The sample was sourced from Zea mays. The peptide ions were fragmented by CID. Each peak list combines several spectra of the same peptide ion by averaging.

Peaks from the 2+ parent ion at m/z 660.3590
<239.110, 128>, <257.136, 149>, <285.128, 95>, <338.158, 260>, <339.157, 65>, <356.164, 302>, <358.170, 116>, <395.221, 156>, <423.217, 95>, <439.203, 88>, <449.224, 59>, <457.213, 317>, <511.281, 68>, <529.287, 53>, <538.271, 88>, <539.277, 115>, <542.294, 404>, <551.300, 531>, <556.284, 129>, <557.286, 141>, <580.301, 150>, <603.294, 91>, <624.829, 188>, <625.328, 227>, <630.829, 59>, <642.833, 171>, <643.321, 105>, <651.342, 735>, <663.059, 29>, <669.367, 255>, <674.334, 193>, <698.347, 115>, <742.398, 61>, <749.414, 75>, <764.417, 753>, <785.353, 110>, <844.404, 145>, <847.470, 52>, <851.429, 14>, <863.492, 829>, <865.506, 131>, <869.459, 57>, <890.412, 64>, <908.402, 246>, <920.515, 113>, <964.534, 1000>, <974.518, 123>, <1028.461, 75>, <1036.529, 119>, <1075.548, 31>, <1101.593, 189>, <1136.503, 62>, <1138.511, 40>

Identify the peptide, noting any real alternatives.
AFHTVLAEIYR - almost certain

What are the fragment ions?
y4 = 580.301; y5 = 651.342; y6 = 764.417; y7 = 863.492; y8 = 964.534; y9 = 1101.593; y9(2+) = 551.300; y10(2+) = 624.829; b3 = 356.164; b4 = 457.213; b5 = 556.284; b6 = 669.367; b8 = 869.459; y9-18(2+) = 542.294; b3-18 = 338.158; b4-18 = 439.203; b5-18 = 538.271; b8-18 = 851.429; internal HT = 239.110; internal FH-28 = 257.136; internal FH = 285.128; b3-18 13C = 339.157; y10(2+) 13C = 625.328

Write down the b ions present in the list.
b3, b4, b5, b6 and b8.

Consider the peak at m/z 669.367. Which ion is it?
Assignment for m/z 669.367: b6, i.e. the first 6 residues (AFHTVL), charge 1+.

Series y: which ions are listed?
y4, y5, y6, y7, y8, y9 and y10.